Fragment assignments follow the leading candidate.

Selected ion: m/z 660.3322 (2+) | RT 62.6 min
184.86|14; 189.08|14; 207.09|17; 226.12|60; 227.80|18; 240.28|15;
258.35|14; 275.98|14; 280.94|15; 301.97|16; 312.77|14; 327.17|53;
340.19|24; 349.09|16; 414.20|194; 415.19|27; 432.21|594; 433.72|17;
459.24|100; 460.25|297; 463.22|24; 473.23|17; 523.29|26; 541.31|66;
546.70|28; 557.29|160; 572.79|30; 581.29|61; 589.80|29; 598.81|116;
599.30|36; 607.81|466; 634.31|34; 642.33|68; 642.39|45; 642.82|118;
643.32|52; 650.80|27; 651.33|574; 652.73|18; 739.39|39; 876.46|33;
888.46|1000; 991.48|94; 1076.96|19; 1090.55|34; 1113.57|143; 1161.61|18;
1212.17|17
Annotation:
207.09: y_2
327.17: int. PQT
414.20: y_4-H2O
415.19: y_4-NH3
432.21: y_4
557.29: b_11++
572.79: y_11-NH3++
598.81: b_12-H2O++
599.30: b_12-NH3++
607.81: b_12++
651.33: p-H2O++
739.39: y_7
876.46: y_8
888.46: b_9
991.48: y_9
1090.55: y_10
1113.57: b_11
Peptide: SAAVDHPPLPQTS
Assignment confidence: near certain
Modified residues: none
Calculated monoisotopic mass: 1318.6517 Da
Error: -1.4 ppm
Share of listed intensity explained: 73%
Bond coverage: 7 of 12
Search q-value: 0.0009
Order taken from the database: S1-A3, P7-L9, P10-Q11

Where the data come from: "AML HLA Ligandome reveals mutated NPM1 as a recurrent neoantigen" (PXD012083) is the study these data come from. Sample species: Homo sapiens. The sample: material: peripheral blood mononuclear cells; clinical group: acute myeloid leukemia; extract: HLA-bound peptides (immunoprecipitation). Data were acquired on peptides that had not been treated with a protease. The fragments were produced by CID.